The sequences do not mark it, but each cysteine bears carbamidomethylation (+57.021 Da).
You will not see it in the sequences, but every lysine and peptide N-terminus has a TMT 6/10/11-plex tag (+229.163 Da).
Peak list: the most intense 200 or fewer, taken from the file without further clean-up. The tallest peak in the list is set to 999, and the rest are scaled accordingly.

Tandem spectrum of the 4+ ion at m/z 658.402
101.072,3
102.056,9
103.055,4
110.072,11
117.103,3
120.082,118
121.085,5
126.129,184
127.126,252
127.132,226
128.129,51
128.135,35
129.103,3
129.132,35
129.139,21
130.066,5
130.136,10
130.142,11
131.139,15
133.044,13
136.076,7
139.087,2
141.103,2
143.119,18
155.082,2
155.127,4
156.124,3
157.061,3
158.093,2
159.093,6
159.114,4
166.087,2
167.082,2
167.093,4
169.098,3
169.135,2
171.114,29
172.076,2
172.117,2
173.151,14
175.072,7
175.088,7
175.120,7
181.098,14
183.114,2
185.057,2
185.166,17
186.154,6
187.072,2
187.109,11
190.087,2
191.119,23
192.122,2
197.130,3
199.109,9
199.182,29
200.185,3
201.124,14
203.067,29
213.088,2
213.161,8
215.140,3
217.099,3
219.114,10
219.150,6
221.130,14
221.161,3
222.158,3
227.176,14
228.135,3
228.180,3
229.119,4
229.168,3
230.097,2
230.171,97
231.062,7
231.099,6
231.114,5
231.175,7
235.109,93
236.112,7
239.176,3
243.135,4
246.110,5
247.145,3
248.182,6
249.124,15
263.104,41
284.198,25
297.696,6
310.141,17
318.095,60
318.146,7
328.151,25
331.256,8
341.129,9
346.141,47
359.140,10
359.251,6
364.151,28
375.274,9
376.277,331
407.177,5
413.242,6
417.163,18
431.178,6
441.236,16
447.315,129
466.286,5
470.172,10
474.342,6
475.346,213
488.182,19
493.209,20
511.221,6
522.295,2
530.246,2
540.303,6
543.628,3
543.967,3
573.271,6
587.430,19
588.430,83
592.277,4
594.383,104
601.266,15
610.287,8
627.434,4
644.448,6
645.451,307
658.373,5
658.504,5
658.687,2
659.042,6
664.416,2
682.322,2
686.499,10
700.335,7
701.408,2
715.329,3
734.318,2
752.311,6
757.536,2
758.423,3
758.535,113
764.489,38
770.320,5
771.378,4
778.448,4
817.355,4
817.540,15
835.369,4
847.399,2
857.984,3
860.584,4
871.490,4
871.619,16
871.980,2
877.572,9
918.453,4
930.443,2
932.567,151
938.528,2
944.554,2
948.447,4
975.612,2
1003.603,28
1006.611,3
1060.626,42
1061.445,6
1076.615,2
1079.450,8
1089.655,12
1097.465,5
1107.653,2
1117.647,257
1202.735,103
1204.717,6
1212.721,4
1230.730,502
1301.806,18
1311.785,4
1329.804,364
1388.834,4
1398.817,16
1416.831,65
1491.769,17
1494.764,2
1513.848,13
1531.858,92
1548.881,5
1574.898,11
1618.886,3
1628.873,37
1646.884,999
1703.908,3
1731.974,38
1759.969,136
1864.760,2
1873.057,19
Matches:
  KVMDAGGLVSDDIIIGLVK [0.99]
Elemental formula: C110[13C]12H211N24[15N]3O33S
Theoretical neutral mass: 2629.5697 Da
Explained intensity: 81%
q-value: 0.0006
Species: Cupriavidus necator
Observed mass: 2629.579 Da
Peak annotations:
376.277  y1+
475.346  y2+
588.430  y3+
645.451  y4+
758.535  y5+
871.619  y6+
587.430  b1+
686.499  b2+
817.540  b3+
932.567  b4+
1003.603  b5+
1060.626  b6+
1117.647  b7+
1230.730  b8+
1329.804  b9+
1416.831  b10+
1531.858  b11+
1646.884  b12+
1759.969  b13+
1873.057  b14+
359.251  y1-NH3+
1212.721  b8-H2O+
1311.785  b9-H2O+
1398.817  b10-H2O+
1513.848  b11-H2O+
1628.873  b12-H2O+
871.490  b13-H2O++
871.980  b13-NH3++
975.612  a5+
1089.655  a7+
1202.735  a8+
1301.806  a9+
1388.834  a10+
1618.886  a12+
1731.974  a13+
143.119  int GL-CO
159.114  int VS-CO
169.098  int VS-H2O
171.114  int GL
175.072  int SD-CO
185.057  int SD-H2O
185.166  int LV-CO
187.072  int DA
187.109  int VS
199.182  int II-CO
201.124  int DI-CO
203.067  int SD
213.161  int LV
227.176  int II
228.135  int GGL
229.119  int DI
231.062  int DD
284.198  int IIG
318.095  int SDD
346.141  int VMD
417.163  int VSDD
431.178  int SDDI
230.171  cleaved tag
126.129  reporter ion
127.126  reporter ion
127.132  reporter ion
128.129  reporter ion
128.135  reporter ion
129.132  reporter ion
129.139  reporter ion
130.136  reporter ion
130.142  reporter ion
131.139  reporter ion
172.117  int GL isotope
200.185  int II-CO isotope
228.180  int II isotope

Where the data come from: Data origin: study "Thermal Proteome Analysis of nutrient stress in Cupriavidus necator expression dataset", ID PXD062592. Taxonomy: Cupriavidus necator H16. The study examines how Cupriavidus necator H16 responds to nitrogen limitation, which induces PHA bioplastic production. Cells were grown 48 h in minimal gluconate medium with full or limited ammonium. They were compared by expression proteomics and by TMT-labelled thermal proteome profiling of intact cells across a heat gradient. Experimental condition: strain: H16; material: cells. The peptides result from digestion with trypsin. Analysis was carried out on Q Exactive. The peak lists were processed by MaxQuant, which moves fragments of known charge to their 1+ m/z.